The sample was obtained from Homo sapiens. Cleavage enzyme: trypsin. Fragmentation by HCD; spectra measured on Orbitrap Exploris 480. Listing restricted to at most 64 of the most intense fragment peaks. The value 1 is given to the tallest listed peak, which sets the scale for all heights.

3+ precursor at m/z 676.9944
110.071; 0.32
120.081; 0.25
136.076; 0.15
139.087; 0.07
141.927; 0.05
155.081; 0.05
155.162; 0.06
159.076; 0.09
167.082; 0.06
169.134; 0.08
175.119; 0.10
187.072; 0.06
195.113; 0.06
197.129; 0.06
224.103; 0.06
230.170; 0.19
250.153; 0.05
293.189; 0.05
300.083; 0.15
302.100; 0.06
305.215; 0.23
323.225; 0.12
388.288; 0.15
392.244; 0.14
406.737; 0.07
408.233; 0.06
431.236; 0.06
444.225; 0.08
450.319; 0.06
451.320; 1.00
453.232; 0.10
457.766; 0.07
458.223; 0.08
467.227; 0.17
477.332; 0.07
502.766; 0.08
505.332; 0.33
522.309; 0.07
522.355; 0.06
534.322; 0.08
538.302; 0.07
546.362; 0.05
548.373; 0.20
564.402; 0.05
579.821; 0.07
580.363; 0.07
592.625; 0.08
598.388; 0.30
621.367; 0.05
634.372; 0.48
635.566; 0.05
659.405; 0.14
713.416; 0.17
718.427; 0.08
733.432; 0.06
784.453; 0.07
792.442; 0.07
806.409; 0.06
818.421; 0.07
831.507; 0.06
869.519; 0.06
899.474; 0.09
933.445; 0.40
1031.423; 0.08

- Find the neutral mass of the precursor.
  The neutral mass is 2027.961 Da, from (m/z − 1.00728) × 3.

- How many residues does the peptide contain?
  Peptide length = 12 residues.

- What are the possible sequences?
  [+304.2071]-SLEDS[+79.9663]DVDADFK[+304.2071]
ID confidence: 99%
Alternative assignments: nothing close

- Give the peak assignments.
  120.081 (Imm-F), 159.076 (internal DA-CO), 187.072 (internal DA), 302.100 (internal DAD), 305.215 (intact tag), 392.244 (b1), 451.320 (y1), 477.332 (a2), 505.332 (b2), 598.388 (y2), 634.372 (b3), 713.416 (y3), 784.453 (y4), 818.421 (b5-H3PO4), 899.474 (y5), 933.445 (b6-H3PO4), 1031.423 (b6)

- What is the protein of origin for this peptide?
  Importin subunit alpha-4 (KPNA3, O00505), residues 56 to 67.

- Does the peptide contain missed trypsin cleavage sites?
  No, none.

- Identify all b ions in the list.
  b1, b2, b3 and b6.